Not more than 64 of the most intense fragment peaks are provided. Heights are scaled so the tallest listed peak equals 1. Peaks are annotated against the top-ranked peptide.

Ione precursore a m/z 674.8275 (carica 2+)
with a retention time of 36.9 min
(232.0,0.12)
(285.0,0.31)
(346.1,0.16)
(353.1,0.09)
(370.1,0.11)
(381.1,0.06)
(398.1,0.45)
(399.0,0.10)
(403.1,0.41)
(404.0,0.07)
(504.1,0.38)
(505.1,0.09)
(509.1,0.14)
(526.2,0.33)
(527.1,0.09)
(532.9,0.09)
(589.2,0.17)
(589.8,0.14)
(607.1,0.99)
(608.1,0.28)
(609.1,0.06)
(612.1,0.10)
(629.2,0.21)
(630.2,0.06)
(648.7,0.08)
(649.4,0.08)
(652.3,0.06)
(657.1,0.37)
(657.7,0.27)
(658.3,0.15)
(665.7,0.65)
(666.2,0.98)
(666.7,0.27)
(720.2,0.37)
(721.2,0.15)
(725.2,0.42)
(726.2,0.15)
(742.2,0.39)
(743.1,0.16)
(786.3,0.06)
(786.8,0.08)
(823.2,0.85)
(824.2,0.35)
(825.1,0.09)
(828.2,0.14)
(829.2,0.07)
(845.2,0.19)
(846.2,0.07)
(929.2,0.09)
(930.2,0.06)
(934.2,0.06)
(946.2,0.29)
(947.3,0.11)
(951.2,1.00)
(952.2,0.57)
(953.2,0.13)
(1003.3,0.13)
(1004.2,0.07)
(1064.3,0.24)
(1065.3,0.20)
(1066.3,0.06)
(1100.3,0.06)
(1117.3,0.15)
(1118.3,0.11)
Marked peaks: y2 232.0, y3 346.1, y4 403.1, y5 504.1, y6 607.1, y7 720.2, y8 823.2, y9 951.2, y10 1064.3, y10^2 532.9, b3 285.0, b4 398.1, b5 526.2, b6 629.2, b7 742.2, b8 845.2, b9 946.2, b10 1003.3, b11 1117.3, y9-NH3 934.2, b4-NH3 381.1, b5-NH3 509.1, b6-NH3 612.1, b7-NH3 725.2, b8-NH3 828.2, b9-NH3 929.2, b11-NH3 1100.3, a4 370.1, y11^2 or y6-H2O 589.2, precursor-H2O^2 665.7, b4 isotope 399.0, y4 isotope 404.0, y5 isotope 505.1, b5 isotope 527.1, y6 isotope 608.1, b6 isotope 630.2, y7 isotope 721.2, b7-NH3 isotope 726.2, b7 isotope 743.1, y8 isotope 824.2, b8-NH3 isotope 829.2, b8 isotope 846.2, b9-NH3 isotope 930.2, b9 isotope 947.3, y9 isotope 952.2, b10 isotope 1004.2, y10 isotope 1065.3, b11 isotope 1118.3
Peptide call: GNLLQCICTGNGR (near certain, 99%)
PTMs: none
Mass error: +1.3 ppm
Intensity explained: 80%
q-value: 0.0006
Protein match: Fibronectin (FN1, P02751)
Location: 253-265
Taxon: Homo sapiens

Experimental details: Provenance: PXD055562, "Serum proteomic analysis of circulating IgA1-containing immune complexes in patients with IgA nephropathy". The sample is from Homo sapiens. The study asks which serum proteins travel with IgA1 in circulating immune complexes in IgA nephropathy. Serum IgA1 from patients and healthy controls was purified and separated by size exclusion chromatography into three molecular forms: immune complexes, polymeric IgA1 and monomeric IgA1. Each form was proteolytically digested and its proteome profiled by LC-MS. Protease: trypsin. MS used: LTQ Orbitrap Velos. Low-resolution MS/MS; allow 0.5 m/z on fragment masses.